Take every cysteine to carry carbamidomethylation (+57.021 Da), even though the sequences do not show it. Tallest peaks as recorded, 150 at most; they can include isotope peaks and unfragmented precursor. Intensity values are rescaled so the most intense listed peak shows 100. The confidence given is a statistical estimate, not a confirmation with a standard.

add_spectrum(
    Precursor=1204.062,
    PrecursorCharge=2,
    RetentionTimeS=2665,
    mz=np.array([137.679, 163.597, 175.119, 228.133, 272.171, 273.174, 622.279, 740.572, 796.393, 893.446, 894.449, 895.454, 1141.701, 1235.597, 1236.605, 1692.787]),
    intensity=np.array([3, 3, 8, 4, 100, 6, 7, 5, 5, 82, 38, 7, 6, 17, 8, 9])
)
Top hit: VDGSNLEGGSQQGPSTPPNTPDPR (90%)
Bond coverage: 6 of 23 | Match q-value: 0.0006 | Protein match: Myozenin-2 (Myoz2, Q9JJW5) | Position in protein: 92-115 | Species: Mus musculus | Observed mass: 2406.109 Da
Ions assigned: 272.17 [y2], 893.45 [y8], 894.45 [y8+i], 1235.60 [y12], 1692.79 [y17], 1236.61 [y12+i], 175.12 [y1], 622.28 [int PPNTPD], 895.45 [y8+2i], 273.17 [y2+i], 796.39 [y7], 228.13 [int NL]

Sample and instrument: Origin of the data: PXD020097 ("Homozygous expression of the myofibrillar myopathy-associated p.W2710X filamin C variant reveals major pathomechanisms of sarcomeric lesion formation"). Source species: Mus musculus. Cleavage enzyme: trypsin. Instrument: Q Exactive.